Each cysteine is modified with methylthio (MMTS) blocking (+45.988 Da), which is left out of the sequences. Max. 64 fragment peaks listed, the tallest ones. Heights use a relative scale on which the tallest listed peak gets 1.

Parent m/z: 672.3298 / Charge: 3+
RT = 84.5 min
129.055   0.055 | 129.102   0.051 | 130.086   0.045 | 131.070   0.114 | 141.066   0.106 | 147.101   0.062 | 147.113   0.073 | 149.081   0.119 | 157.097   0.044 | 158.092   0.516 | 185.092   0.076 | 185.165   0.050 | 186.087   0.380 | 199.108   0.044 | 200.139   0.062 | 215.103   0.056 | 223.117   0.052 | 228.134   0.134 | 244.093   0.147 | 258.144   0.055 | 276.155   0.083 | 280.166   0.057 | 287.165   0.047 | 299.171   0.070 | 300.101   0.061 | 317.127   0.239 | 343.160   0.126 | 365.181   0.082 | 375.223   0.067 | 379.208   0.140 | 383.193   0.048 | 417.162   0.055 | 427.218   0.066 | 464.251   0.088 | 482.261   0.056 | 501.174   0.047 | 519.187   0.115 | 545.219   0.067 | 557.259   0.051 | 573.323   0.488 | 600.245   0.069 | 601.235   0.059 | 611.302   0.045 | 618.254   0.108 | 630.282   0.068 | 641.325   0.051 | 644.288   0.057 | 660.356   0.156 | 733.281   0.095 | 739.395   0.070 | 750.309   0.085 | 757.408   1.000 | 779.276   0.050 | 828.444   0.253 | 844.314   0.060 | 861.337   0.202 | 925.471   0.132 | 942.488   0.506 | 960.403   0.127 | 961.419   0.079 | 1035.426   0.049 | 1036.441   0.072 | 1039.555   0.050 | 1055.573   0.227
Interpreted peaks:
129.102 → y1-H2O
130.086 → y1-NH3
147.113 → y1
157.097 → internal-PS-CO
158.092 → a2
185.092 → internal-PS
186.087 → b2
199.108 → internal-PT
200.139 → internal-QV-CO
215.103 → internal-DV
228.134 → internal-QV
244.093 → internal-DQ
258.144 → y2-H2O
276.155 → y2
287.165 → y5(2+)
299.171 → internal-INA
300.101 → b3-NH3
317.127 → b3
343.160 → internal-VDQ
375.223 → y3
379.208 → y7(2+)
383.193 → internal-PSPT
417.162 → internal-SDVD
427.218 → internal-PTVE
482.261 → internal-PSPTV
501.174 → b5-H2O
519.187 → b5
573.323 → y5
600.245 → b6-H2O
611.302 → internal-PSPTVE
618.254 → b6
660.356 → y6
733.281 → b7
739.395 → y7-H2O
757.408 → y7
828.444 → y8
844.314 → b8-NH3
861.337 → b8
942.488 → y9
960.403 → b9
1055.573 → y10
Peptide: NAMSDVDQVINAPSPTVEK
Est. probability: 0.99
Elemental formula: C84H139N23O32S | Theoretical neutral mass: 2013.9677 Da | Error: -0.1 ppm | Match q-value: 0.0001 | Neutral mass: 2013.968 Da | Stretches of unproven order: N1-A2, S4-D5, P15-T16

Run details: Species of origin: Marchantia polymorpha. Proteolysis was carried out with trypsin. The instrument was Orbitrap Exploris 480, and the fragmentation method was HCD.